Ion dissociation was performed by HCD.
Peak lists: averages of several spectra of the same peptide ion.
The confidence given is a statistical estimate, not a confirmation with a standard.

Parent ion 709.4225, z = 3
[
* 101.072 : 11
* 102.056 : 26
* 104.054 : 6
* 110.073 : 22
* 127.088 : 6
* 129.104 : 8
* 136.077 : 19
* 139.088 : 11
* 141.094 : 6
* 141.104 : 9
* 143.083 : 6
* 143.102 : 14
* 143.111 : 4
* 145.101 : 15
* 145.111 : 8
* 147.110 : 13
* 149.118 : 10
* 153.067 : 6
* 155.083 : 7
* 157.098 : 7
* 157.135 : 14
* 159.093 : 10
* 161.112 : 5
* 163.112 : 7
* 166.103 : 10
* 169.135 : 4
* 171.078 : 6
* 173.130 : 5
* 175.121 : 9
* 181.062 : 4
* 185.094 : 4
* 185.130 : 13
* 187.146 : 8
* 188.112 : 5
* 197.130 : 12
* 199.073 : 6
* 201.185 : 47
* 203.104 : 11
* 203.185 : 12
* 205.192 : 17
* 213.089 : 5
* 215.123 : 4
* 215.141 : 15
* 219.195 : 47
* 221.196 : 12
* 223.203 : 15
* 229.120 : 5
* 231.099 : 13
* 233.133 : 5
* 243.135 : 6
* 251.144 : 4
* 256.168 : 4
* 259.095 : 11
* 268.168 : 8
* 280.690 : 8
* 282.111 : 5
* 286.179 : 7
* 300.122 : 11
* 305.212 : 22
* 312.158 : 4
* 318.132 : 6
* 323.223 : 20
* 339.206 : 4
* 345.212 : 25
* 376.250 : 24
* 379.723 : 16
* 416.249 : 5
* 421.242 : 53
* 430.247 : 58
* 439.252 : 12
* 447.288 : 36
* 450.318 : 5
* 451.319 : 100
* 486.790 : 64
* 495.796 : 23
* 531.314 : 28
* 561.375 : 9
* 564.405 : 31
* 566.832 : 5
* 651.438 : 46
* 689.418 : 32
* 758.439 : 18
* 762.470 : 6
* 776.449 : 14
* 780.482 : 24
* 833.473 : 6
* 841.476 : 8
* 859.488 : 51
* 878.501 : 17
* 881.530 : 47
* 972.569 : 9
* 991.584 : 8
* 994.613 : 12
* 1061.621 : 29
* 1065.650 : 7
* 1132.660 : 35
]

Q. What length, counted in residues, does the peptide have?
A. Its length is 15 residues.

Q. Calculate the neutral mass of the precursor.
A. 2125.246 Da, from (m/z − 1.00728) × 3.

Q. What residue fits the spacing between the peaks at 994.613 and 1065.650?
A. Gap of 71.037 observed, consistent with residue mass 71.037 for alanine (A).

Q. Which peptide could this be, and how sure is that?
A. [+304.2054]-AALESTLAAITESLK[+304.2054]
Confidence in the match: 0.99

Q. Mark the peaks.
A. 451.319 is y1; 859.488 is b6-H2O; 881.530 is y5; 651.438 is y3; 447.288 is b2; 1132.660 is b9; 689.418 is b4; 564.405 is y2; 1061.621 is b8; 102.056 is imm(E); 780.482 is y4; 376.250 is b1; 305.212 is tag ion; 758.439 is b5-H2O; 776.449 is b5; 994.613 is y6; 300.122 is int(EST-H2O); 972.569 is b7-H2O; 268.168 is int(TLA-H2O); 1065.650 is y7; 286.179 is int(TLA); 762.470 is y4-H2O; 318.132 is int(EST); 256.168 is int(LAA)

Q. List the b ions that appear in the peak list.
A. b1, b2, b4, b5, b8 and b9.

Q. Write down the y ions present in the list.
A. y1, y2, y3, y4, y5, y6 and y7.